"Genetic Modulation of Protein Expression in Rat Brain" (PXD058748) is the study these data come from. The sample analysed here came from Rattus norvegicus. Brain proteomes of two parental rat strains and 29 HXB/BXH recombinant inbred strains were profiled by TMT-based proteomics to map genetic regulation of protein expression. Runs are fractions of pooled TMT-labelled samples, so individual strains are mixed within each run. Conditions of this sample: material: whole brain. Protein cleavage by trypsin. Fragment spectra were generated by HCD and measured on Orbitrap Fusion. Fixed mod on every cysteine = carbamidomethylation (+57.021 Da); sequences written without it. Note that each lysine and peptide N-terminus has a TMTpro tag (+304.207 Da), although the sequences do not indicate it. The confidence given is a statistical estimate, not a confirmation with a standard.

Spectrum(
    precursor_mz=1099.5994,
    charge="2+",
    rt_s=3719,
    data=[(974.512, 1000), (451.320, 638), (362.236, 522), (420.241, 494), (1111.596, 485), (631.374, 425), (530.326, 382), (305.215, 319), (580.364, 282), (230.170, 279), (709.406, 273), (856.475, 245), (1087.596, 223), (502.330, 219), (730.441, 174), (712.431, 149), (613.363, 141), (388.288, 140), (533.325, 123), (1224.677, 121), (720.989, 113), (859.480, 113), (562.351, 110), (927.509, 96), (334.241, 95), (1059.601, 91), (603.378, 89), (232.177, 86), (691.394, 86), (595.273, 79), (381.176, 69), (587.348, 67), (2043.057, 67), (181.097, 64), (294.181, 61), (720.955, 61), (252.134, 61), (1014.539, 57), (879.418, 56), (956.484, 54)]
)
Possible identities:
1. GPATVEDLPSAFEEK | firm, 99%
PTMs: only the fixed ones
Elemental formula: C86[13C]14H158N18[15N]4O32
Calculated mass: 2197.1764 Da
Cleavages seen: 13 of 14
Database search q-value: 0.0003
Protein: PDZ domain-containing protein GIPC1 (Gipc1, Q9Z254)
Location: 249-263
Observed mass: 2197.184 Da
Marked peaks: 305.215 -> intact tag, 334.241 -> a1, 362.236 -> b1, 451.320 -> y1, 502.330 -> a3, 530.326 -> b3, 562.351 -> y2-H2O, 580.364 -> y2, 603.378 -> a4, 613.363 -> b4-H2O, 631.374 -> b4, 691.394 -> y3-H2O, 709.406 -> y3, 712.431 -> b5-H2O, 730.441 -> b5, 856.475 -> y4, 859.480 -> b6, 927.509 -> y5, 974.512 -> b7, 1014.539 -> y6, 1059.601 -> a8, 1087.596 -> b8, 1111.596 -> y7, 1224.677 -> y8